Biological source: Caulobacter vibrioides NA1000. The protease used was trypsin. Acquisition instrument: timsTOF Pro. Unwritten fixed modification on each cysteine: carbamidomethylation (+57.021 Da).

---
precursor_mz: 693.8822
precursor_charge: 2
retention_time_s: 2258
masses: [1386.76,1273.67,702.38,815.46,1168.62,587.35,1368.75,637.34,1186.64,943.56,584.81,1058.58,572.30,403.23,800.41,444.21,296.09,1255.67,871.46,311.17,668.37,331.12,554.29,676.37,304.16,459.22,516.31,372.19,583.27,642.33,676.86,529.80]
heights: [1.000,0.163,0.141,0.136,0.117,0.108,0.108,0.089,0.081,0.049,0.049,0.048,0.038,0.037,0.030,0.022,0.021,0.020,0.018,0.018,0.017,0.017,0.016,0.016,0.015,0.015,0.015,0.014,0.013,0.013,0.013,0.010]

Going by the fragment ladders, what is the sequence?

Charge 2+ and m/z 693.8822 put the neutral mass of the precursor at 1385.750 Da.

y ladder (C-terminus first), start = water + proton (19.018):
y2 304.16: +285.14 = a gap (could be E + R, or V + W, in either order)
y3 403.23: +99.07 = V
y4 516.31: +113.08 = L/I
y5 587.35: +71.04 = A
y6 702.38: +115.03 = D
y7 815.46: +113.08 = L/I
y8 943.56: +128.10 = K
y9 1058.58: +115.02 = D
y10 1186.64: +128.06 = Q
y11 1273.67: +87.03 = S
From: last y ion; to: whole peptide (MH+); difference: 113.09 = L/I

b ions in order from the N-terminus, measured from a proton (1.007):
b ion 444.21: +443.20 = a gap that this step does not resolve
b ion 572.30: +128.09 = K
b ion 800.41: +228.11 = a gap (could be D + L/I, or E + V, or M + P, in either order)
b ion 871.46: +71.05 = A

Reading, N- to C-terminus: LSQDKLDALV<gap 285.14> (unresolved stretches are given as masses). I and L are not distinguished.

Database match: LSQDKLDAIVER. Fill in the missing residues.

285.14 Da is ER, whose residues add up to 285.144.
Total: 1385.751 Da calculated, 1385.750 Da from the precursor.

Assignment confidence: near certain, 99%
Fragment assignments: 304.16 is y2; 311.17 is b3-H2O; 331.12 is int. SQD; 372.19 is int. QDK; 403.23 is y3; 444.21 is b4; 459.22 is int. SQDK; 516.31 is y4; 529.80 is y9^2+; 554.29 is b5-H2O; 572.30 is b5; 584.81 is y10-H2O^2+; 587.35 is y5; 637.34 is y11^2+; 702.38 is y6; 800.41 is b7; 815.46 is y7; 871.46 is b8; 943.56 is y8; 1058.58 is y9; 1186.64 is y10; 1255.67 is y11-H2O; 1273.67 is y11; 1386.76 is p